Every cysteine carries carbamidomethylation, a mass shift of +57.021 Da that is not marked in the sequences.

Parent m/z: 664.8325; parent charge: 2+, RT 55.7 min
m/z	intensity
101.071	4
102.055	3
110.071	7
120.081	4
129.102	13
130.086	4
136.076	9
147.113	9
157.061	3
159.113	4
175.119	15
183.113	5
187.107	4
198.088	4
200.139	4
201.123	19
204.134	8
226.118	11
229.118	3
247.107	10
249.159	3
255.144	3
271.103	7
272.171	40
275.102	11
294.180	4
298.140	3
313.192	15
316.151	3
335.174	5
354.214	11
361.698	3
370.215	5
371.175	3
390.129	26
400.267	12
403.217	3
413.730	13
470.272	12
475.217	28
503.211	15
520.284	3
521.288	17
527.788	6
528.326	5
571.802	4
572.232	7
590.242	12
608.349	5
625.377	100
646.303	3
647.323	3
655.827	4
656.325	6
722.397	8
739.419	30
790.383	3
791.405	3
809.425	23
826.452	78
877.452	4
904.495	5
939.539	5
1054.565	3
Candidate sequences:
* (-17.03)-QYDISNPQKPR [99%]
Chemical formula: C58H89N17O19; Theoretical neutral mass: 1327.6521 Da; Cleavages seen: 9 of 10; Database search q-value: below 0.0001; Residues the ladder does not order: Q1-Y2
Peak assignments:
101.071	4	imm(Q)
102.055	3	?
110.071	7	?
120.081	4	?
129.102	13	?
130.086	4	?
136.076	9	imm(Y)
147.113	9	?
157.061	3	?
159.113	4	?
175.119	15	y1
183.113	5	int. IS-H2O
187.107	4	?
198.088	4	?
200.139	4	?
201.123	19	int. IS
204.134	8	?
226.118	11	int. PQ
229.118	3	int. DI
247.107	10	a2
249.159	3	?
255.144	3	y2-NH3
271.103	7	?
272.171	40	y2
275.102	11	b2
294.180	4	?
298.140	3	int. DIS-H2O
313.192	15	y5 2+
316.151	3	int. DIS
335.174	5	?
354.214	11	int. PQK
361.698	3	y6-NH3 2+
370.215	5	y6 2+
371.175	3	?
390.129	26	b3
400.267	12	y3
403.217	3	?
413.730	13	y7 2+
470.272	12	y8 2+
475.217	28	a4
503.211	15	b4
520.284	3	?
521.288	17	?
527.788	6	y9 2+
528.326	5	y4
571.802	4	?
572.232	7	b5-H2O
590.242	12	b5
608.349	5	y5-NH3
625.377	100	y5
646.303	3	?
647.323	3	?
655.827	4	precursor-H2O 2+
656.325	6	precursor-NH3 2+
722.397	8	y6-NH3
739.419	30	y6
790.383	3	?
791.405	3	?
809.425	23	y7-NH3
826.452	78	y7
877.452	4	?
904.495	5	?
939.539	5	y8
1054.565	3	y9

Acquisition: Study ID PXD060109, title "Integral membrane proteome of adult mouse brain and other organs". The sample originates from Mus musculus. Recorded for this sample: genotype: wild type; material: lung; extract: integral membrane fraction (carbonate-extracted); time: adult. Proteolytic enzyme: trypsin.